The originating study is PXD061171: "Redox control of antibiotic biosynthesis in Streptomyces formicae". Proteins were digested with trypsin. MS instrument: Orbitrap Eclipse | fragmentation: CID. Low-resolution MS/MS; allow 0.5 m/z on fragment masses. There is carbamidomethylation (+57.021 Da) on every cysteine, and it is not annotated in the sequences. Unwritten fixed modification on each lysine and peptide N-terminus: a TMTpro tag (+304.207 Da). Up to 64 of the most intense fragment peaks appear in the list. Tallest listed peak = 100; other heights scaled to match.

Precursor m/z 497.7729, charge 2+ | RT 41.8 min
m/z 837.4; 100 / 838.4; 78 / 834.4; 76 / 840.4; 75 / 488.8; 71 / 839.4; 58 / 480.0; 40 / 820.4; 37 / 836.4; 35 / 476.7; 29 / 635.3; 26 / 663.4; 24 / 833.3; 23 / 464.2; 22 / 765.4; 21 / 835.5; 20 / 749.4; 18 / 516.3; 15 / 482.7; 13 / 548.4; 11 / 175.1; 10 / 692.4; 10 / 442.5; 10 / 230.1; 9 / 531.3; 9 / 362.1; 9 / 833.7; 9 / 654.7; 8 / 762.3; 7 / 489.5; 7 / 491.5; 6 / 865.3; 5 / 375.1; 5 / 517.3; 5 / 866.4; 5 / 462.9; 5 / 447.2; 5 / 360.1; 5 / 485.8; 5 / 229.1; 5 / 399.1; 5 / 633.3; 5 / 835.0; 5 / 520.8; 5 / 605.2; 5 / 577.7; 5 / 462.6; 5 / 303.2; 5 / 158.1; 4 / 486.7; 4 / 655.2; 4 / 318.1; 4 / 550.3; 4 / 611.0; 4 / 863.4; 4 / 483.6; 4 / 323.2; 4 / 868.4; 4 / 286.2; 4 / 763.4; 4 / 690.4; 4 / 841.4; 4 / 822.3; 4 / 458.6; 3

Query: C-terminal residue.
Residue: arginine (R).

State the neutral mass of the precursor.
A neutral mass of 993.531 Da follows from (m/z − 1.00728) × 2.

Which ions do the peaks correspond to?
y1 +R = 175.1 | y3 +GA = 303.2 | y5 +SG = 447.2 | y6 +W = 633.3 | b1 +G = 362.1 | b2 +W = 548.4 | b3 +S = 635.3 | b4 +G = 692.4 | b5 +G = 749.4 | b6 +A = 820.4 | y1-NH3 = 158.1 | y2-NH3 = 229.1 | y3-NH3 = 286.2 | b2-NH3 = 531.3 | prec-H2O++ = 488.8

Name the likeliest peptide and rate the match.
GWSGGAR - secure, 99%